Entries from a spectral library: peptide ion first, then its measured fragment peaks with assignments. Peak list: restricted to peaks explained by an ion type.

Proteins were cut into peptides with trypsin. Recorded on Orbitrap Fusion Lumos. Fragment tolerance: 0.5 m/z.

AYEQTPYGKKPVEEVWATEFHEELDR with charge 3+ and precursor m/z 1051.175
(207.23,13) (a2)
(235.18,11) (b2)
(364.26,9) (b3)
(532.38,12) (y4)
(588.52,12) (y9^2+)
(593.39,16) (b5)
(661.43,20) (y5)
(693.42,28) (b18^3+)
(716.86,13) (y11^2+)
(798.49,27) (y6)
(854.17,13) (y21^3+)
(860.46,11) (b15^2+)
(887.70,9) (y22^3+)
(945.53,39) (y7)
(993.73,14) (y16^2+)
(1039.54,9) (b18^2+)
(1045.25,27) (p-H2O^3+)
(1057.73,16) (y17^2+)
(1074.58,31) (y8)
(1166.69,15) (b10)
(1175.59,73) (y9)
(1228.70,16) (y10-H2O)
(1231.86,10) (y20^2+)
(1246.64,96) (y10)
(1280.41,99) (y21^2+)
(1330.99,20) (y22^2+)
(1414.71,12) (y11-H2O)
(1432.70,100) (y11)
(1459.49,9) (y24^2+)
(1531.75,23) (y12)
(1660.77,17) (y13)
(1719.91,12) (b15)
(1789.85,13) (y14)
(1985.94,60) (y16)
Reliability: near certain